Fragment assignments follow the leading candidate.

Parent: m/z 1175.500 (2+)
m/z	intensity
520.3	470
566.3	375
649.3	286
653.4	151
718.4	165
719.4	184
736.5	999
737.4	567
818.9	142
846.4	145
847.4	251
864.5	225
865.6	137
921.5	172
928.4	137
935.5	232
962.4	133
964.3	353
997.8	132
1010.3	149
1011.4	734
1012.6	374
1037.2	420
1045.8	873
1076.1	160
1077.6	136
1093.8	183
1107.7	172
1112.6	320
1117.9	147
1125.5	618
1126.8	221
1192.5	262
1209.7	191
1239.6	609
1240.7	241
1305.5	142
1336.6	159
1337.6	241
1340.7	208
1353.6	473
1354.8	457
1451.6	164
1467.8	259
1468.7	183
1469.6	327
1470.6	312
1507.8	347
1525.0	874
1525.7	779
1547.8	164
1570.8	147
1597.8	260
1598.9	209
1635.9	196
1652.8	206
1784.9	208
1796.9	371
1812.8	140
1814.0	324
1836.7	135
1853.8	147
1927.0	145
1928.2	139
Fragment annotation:
y4 520.3
y5 649.3
y6 736.5
y7 864.5
y8 1011.4
y9 1125.5
y10 1239.6
y11 1353.6
y12 1467.8
y14 1652.8
y15 1812.8
y16²⁺ 935.5
y17²⁺ 964.3
y18²⁺ 1045.8
y6-H2O 718.4
y7-H2O 846.4
y7-NH3 847.4
y11-NH3 1336.6
b13-NH3 1469.6
y6 isotope 737.4
y7 isotope 865.6
y10 isotope 1240.7
y12 isotope 1468.7
b13-NH3 isotope 1470.6
Assignment: FIYGGC[Carbamidomethyl]QGNNNNFQSENVC[Carbamidomethyl]K
Posterior probability: 99%
Competing matches: none
Modified residues: carbamidomethylation on C6 and carbamidomethylation on C19; Molecular formula: C98H144N30O34S2; Bond coverage: 14 of 19; Order taken from the database: F1-I2, Q7-G8, N17-K20

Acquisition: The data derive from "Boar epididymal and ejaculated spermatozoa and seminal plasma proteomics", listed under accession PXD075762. Sample organism: Sus scrofa domesticus. Conditions of this sample: strain: Pietrain; material: epididymal spermatozoa; health: mature fertile; fraction: gel band 17; extract: SDS extraction, SDS-PAGE in-gel tryptic digest. Digested with trypsin. Instrument: LTQ Orbitrap Velos; fragmentation: CID. Fragment tolerance: 0.5 m/z.